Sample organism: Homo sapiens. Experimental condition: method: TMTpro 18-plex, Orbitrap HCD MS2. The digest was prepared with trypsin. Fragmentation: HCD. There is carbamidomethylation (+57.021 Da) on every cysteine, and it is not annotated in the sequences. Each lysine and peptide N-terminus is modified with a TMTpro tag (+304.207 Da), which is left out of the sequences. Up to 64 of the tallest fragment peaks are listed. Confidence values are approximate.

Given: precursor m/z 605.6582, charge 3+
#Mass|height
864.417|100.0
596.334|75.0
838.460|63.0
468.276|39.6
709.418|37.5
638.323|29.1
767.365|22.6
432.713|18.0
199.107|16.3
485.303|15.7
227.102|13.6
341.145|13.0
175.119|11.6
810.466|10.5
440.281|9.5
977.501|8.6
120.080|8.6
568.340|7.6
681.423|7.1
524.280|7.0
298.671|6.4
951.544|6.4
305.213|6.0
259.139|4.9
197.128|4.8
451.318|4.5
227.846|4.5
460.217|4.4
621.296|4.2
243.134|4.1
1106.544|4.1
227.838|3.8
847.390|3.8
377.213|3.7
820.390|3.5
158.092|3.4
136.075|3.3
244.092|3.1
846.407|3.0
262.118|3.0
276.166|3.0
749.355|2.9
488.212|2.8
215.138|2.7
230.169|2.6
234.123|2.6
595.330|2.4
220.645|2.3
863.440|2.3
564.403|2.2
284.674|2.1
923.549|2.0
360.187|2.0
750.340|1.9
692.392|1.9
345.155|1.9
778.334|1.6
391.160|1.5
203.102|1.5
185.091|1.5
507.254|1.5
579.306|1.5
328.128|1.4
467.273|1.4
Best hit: YQLEIPENFTTR (almost certain, 99%)
PTMs: only the fixed ones
Molecular formula: C76[13C]7H128N18[15N]2O25
Theoretical neutral mass: 1813.9535 Da
Error: -0.4 ppm
Intensity explained: 90%
Bonds covered: 11 of 11
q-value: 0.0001
Labelled peaks: 120.080 is Imm-F, 136.075 is Imm-Y, 158.092 is y(1)-NH3, 175.119 is y(1), 185.091 is internal-TT-H2O, 199.107 is internal-PE-CO, 203.102 is internal-TT, 215.138 is internal-LE-CO, 227.102 is internal-PE, 234.123 is internal-NF-CO, 243.134 is internal-LE, 244.092 is internal-EN, 259.139 is y(2)-NH3, 262.118 is internal-NF, 276.166 is y(2), 305.213 is tag ion, 341.145 is internal-PEN, 360.187 is y(3)-NH3, 377.213 is y(3), 391.160 is internal-ENF, 432.713 is y(7)++, 440.281 is a(1), 468.276 is b(1), 488.212 is internal-PENF, 507.254 is y(4)-NH3, 524.280 is y(4), 568.340 is a(2), 579.306 is b(2)-NH3, 596.334 is b(2), 621.296 is y(5)-NH3, 638.323 is y(5), 681.423 is a(3), 692.392 is b(3)-NH3, 709.418 is b(3), 749.355 is y(6)-H2O, 750.340 is y(6)-NH3, 767.365 is y(6), 810.466 is a(4), 838.460 is b(4), 846.407 is y(7)-H2O, 847.390 is y(7)-NH3, 864.417 is y(7), 923.549 is a(5), 951.544 is b(5), 977.501 is y(8), 1106.544 is y(9)